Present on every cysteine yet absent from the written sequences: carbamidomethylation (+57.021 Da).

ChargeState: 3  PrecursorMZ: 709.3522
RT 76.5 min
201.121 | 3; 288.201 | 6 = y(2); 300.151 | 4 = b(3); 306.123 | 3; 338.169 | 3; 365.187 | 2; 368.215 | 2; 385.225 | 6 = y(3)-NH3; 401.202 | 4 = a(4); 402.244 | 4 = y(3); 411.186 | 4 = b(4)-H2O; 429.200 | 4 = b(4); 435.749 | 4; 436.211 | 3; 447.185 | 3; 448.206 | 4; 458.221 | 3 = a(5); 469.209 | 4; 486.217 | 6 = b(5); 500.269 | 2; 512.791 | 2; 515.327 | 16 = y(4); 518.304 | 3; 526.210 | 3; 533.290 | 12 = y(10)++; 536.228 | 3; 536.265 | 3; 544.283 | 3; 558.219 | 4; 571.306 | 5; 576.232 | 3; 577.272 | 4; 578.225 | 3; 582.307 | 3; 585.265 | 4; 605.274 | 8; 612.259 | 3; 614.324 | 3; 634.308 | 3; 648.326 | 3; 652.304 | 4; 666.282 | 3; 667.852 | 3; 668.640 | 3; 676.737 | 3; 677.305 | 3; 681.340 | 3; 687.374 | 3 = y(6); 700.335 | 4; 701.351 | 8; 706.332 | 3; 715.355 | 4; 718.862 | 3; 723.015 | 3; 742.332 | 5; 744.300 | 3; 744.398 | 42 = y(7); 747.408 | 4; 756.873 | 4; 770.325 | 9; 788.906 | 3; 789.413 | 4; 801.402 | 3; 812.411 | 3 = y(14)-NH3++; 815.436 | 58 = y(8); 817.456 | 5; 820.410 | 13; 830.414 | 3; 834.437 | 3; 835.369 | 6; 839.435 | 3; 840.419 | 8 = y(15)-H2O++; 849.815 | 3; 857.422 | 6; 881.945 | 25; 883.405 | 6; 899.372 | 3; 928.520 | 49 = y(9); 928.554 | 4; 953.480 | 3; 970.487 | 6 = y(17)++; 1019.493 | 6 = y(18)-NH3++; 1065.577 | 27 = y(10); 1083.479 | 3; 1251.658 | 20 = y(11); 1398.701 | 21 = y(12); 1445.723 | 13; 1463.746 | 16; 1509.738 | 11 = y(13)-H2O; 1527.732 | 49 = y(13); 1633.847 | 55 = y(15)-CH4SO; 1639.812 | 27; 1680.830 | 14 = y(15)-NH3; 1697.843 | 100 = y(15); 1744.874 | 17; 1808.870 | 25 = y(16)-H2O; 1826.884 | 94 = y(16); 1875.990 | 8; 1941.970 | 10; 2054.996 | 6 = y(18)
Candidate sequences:
  ADIEGLEM[+15.9949]WHLAGGDLNIR [99%]
Molecular formula: C92H144N26O30S; Precursor error: +4.0 ppm; Share of listed intensity explained: 65%; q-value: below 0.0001

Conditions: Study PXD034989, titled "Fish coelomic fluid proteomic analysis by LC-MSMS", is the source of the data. Proteolytic enzyme: trypsin. Run on timsTOF Pro.